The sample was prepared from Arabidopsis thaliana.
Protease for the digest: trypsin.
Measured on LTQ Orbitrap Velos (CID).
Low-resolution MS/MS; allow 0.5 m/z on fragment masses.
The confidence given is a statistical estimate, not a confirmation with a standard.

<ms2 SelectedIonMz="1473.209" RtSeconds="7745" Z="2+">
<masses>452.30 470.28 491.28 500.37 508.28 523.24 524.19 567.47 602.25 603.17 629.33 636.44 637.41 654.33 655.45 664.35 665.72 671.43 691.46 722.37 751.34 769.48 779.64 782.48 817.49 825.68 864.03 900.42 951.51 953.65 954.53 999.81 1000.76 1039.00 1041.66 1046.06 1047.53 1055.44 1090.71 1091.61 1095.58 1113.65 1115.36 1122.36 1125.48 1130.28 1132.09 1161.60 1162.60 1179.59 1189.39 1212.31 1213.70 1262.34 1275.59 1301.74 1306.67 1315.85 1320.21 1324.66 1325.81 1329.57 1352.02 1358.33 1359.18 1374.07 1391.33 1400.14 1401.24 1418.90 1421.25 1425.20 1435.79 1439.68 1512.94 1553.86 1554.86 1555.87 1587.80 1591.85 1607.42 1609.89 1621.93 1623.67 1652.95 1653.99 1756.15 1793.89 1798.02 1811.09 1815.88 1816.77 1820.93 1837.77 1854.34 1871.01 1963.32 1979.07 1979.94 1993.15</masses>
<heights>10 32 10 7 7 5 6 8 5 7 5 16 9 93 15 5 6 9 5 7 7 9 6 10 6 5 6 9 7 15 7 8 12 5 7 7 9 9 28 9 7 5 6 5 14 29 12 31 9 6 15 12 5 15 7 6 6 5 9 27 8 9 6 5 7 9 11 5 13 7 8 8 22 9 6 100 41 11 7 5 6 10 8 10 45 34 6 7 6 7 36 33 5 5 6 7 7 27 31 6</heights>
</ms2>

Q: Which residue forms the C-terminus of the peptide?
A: Lysine (K)

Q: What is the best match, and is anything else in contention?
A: GSYDFLGLNYYVTQYAHALDPSPPEK
Certainty: 99%

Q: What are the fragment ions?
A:
y4 470.28
y6 654.33
y7 769.48
y9 953.65
y10 1090.71
y11 1161.60
y12 1324.66
y14 1553.86
y15 1652.95
y16 1815.88
y17 1979.07
y20++ 1132.09
y22++ 1262.34
y24++ 1401.24
b10 1130.28
b14 1621.93
y4-H2O 452.30
y6-H2O 636.44
y7-H2O 751.34
y12-H2O 1306.67
y16-H2O 1798.02
b7-H2O 722.37
b10-NH3 1113.65
b11-H2O 1275.59
b16-H2O 1837.77
y13-NH3 or y25-H2O++ 1435.79
y6-H2O isotope 637.41
y6 isotope 655.45
y9 isotope 954.53
y10 isotope 1091.61
y11 isotope 1162.60
y12 isotope 1325.81
y14 isotope 1554.86
y15 isotope 1653.99
y16 isotope 1816.77
y17 isotope 1979.94

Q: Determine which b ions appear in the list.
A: b10 and b14.

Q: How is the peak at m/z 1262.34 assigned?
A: Ion y22++ is the peak at m/z 1262.34: the last 22 residues (FLGLNYYVTQYAHALDPSPPEK), charge 2+.